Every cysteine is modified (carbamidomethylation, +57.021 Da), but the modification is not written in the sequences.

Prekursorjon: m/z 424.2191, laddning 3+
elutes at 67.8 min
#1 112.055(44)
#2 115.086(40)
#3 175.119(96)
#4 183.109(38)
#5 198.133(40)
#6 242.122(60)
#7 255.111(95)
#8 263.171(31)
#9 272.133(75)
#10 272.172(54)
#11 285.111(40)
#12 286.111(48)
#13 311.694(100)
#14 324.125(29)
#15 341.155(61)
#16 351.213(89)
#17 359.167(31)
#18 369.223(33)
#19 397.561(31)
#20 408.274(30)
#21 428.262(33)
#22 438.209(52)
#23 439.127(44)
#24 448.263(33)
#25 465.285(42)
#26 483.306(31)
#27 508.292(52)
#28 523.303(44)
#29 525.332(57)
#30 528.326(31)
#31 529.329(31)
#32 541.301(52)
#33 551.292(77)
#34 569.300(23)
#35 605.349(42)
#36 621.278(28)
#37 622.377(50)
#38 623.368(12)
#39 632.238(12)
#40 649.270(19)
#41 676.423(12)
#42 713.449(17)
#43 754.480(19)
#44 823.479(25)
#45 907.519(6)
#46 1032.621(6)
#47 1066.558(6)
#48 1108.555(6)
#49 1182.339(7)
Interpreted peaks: y1 175.119 | b2-NH3 255.111 | y4^2 263.171 | b2 272.133 | y5^2 311.694 | b3-H3PO4 341.155 | int PPR 351.213 | b4-H3PO4 438.209 | b3 439.127 | int PPPR 448.263 | y4-NH3 508.292 | y4 525.332 | y9-H3PO4^2 529.329 | b5-H3PO4 551.292 | y9-H2O^2 569.300 | y5-NH3 605.349 | a5 621.278 | y5 622.377 | b5-NH3 632.238 | b5 649.270
Rank 1: DRS[Phospho]PLPPPRR
Estimated confidence: very strong
Chemical formula: C51H88N19O17P
Monoisotopic mass: 1269.6343 Da
Explained intensity: 55%
Observed mass: 1269.635 Da

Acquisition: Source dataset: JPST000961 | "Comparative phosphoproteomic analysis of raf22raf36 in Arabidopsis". The sample under study is from Arabidopsis thaliana. Protease used: trypsin. MS used: TripleTOF 5600.